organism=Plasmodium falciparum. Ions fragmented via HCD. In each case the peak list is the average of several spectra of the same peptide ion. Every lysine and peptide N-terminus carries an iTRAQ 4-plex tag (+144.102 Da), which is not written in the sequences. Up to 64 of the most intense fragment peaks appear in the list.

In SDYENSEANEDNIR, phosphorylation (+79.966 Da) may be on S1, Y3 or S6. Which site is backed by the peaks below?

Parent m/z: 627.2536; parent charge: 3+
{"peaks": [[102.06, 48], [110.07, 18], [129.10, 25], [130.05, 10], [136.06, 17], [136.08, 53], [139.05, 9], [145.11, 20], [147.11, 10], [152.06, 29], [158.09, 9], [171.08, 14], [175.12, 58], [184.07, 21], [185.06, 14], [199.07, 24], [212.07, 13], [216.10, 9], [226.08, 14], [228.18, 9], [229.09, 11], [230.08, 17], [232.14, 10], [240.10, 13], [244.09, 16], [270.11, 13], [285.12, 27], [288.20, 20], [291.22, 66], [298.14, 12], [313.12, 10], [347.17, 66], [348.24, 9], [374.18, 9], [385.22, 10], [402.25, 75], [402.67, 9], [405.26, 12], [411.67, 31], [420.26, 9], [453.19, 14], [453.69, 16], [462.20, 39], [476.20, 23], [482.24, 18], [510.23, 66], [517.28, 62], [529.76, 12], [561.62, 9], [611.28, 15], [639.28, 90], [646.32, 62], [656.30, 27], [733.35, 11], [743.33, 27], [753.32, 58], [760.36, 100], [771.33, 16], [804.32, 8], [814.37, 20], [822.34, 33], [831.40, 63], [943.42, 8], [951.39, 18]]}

Ion evidence (b3 at 510.23, b4 at 639.28 and b5 at 753.32) fits S6, not Y3. S6 fits b2 at 347.17, b3 at 510.23 and b4 at 639.28; the alternative, S1, fails to. Modified at S6: SDYENS[Phospho]EANEDNIR.

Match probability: 99%
Fragment matches: 175.12 y1 +R, 288.20 y2 +I, 402.25 y3 +N, 517.28 y4 +D, 646.32 y5 +E, 760.36 y6 +N, 831.40 y7 +A, 232.14 b1 +S, 347.17 b2 +D, 510.23 b3 +Y, 639.28 b4 +E, 753.32 b5 +N, 158.09 y1-NH3, 385.22 y3-NH3, 743.33 y6-NH3, 814.37 y7-NH3, 943.42 y8-NH3, 822.34 b6-H3PO4, 951.39 b7-H3PO4, 482.24 a3, 611.28 a4, 216.10 int(EN-CO), 226.08 int(EN-H2O), 230.08 int(DN), 244.09 int(EN), 102.06 Imm-E, 136.08 Imm-Y, 145.11 tag ion